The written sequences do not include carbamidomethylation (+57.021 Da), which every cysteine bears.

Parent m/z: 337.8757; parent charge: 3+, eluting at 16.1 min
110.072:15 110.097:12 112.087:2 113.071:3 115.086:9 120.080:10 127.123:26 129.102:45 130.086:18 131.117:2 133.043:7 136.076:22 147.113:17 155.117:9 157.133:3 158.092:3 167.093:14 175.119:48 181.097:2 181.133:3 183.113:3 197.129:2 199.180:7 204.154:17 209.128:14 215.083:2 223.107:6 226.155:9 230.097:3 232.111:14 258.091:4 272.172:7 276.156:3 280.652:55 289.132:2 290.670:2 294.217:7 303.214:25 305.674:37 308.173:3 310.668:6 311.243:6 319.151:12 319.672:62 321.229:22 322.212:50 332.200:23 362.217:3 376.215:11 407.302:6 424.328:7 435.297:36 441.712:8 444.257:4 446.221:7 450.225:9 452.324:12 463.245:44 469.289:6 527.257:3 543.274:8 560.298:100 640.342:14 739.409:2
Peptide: [Delta:H(2)C(2)]-KALIPCKR (40%)
Precursor neutral mass: 1010.605 Da
Explained peaks:
110.072 15 unassigned
110.097 12 unassigned
112.087 2 imm R-NH3
113.071 3 unassigned
115.086 9 unassigned
120.080 10 unassigned
127.123 26 a1
129.102 45 unassigned
130.086 18 unassigned
131.117 2 unassigned
133.043 7 imm C(cam)
136.076 22 unassigned
147.113 17 unassigned
155.117 9 b1
157.133 3 unassigned
158.092 3 y1-NH3
167.093 14 unassigned
175.119 48 y1
181.097 2 unassigned
181.133 3 unassigned
183.113 3 unassigned
197.129 2 unassigned
199.180 7 unassigned
204.154 17 unassigned
209.128 14 b2-NH3
215.083 2 unassigned
223.107 6 unassigned
226.155 9 b2
230.097 3 int. PC-CO
232.111 14 unassigned
258.091 4 int. PC
272.172 7 unassigned
276.156 3 unassigned
280.652 55 y4^2+
289.132 2 int. CK
290.670 2 unassigned
294.217 7 unassigned
303.214 25 y2
305.674 37 unassigned
308.173 3 unassigned
310.668 6 unassigned
311.243 6 a3
319.151 12 unassigned
319.672 62 unassigned
321.229 22 b3-H2O
322.212 50 b3-NH3
332.200 23 p-NH3^3+
362.217 3 unassigned
376.215 11 unassigned
407.302 6 unassigned
424.328 7 a4
435.297 36 b4-NH3
441.712 8 unassigned
444.257 4 unassigned
446.221 7 y3-NH3
450.225 9 unassigned
452.324 12 b4
463.245 44 y3
469.289 6 unassigned
527.257 3 unassigned
543.274 8 y4-NH3
560.298 100 y4
640.342 14 unassigned
739.409 2 unassigned

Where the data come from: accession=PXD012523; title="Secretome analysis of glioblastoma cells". The sample was taken from Homo sapiens. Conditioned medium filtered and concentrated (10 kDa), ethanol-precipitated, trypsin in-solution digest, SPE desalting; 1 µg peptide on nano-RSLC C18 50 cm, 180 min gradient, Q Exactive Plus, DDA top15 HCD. Sample details: strain: LN308 glioblastoma cell line; material: conditioned medium (secretome); medium: serum-free DMEM; extract: ethanol-precipitated proteins, tryptic digest. The digesting enzyme was trypsin. Ion dissociation was performed by HCD.